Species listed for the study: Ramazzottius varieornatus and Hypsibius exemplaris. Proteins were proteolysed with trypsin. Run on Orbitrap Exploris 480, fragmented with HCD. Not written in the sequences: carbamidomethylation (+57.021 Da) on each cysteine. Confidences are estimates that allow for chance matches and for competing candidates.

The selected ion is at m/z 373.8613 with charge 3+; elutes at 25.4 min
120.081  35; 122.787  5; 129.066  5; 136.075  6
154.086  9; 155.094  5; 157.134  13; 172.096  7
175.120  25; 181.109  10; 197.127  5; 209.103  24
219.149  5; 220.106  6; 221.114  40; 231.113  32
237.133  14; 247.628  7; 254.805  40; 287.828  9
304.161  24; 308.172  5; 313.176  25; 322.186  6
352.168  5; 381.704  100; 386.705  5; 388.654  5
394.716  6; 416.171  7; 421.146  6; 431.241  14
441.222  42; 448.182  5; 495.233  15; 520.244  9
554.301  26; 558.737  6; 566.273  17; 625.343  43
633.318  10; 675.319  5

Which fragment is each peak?
175.120: y1
304.161: y2
441.222: y3
221.114: y3^2
554.301: y4
625.343: y5
313.176: y5^2
381.704: y6^2
254.805: y6^3
431.241: y7^2
287.828: y7^3
495.233: b4
566.273: b5
231.113: a2
181.109: int. HA-CO
209.103: int. HA
237.133: int. VH
308.172: int. VHA
322.186: int. HAL
120.081: immonium F

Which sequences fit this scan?
(pyro)-QFVHALHER [almost certain, 99%]